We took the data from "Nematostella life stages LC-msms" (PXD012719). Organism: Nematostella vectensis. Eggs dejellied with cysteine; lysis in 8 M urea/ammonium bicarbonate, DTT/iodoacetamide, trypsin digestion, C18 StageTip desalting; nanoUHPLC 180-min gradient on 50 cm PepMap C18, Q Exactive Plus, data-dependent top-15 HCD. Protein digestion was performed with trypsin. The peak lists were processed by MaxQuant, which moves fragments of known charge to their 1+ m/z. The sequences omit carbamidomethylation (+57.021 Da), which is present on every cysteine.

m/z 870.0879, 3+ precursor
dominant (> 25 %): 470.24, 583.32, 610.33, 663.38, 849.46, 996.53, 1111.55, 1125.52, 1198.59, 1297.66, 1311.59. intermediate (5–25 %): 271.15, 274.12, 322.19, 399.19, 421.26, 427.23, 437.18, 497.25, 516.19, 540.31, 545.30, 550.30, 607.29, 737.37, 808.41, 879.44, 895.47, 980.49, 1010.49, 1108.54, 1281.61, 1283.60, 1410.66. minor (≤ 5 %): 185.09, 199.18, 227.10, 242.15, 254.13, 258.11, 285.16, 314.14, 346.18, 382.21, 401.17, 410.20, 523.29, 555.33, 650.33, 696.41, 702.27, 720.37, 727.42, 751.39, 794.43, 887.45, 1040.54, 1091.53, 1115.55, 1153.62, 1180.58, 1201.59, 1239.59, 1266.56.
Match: NRPELPSTDDWVSDFWLEVFR
Estimated confidence: 99%
Mods: none | Calculated mass: 2607.2394 Da | Bonds covered: 15 of 20 | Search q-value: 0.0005
Assignments: 185.09 is internal PS | 227.10 is internal PE | 254.13 is b2-NH3 | 271.15 is b2 | 322.19 is y2 | 401.17 is internal PSTD | 421.26 is y3 | 497.25 is b4 | 516.19 is internal PSTDD | 550.30 is y4 | 610.33 is b5 | 663.38 is y5 | 702.27 is internal PSTDDW | 849.46 is y6 | 895.47 is b8 | 996.53 is y7 | 1010.49 is b9 | 1111.55 is y8 | 1125.52 is b10 | 1180.58 is y9-H2O | 1198.59 is y9 | 1283.60 is a11 | 1297.66 is y10 | 1311.59 is b11 | 1410.66 is b12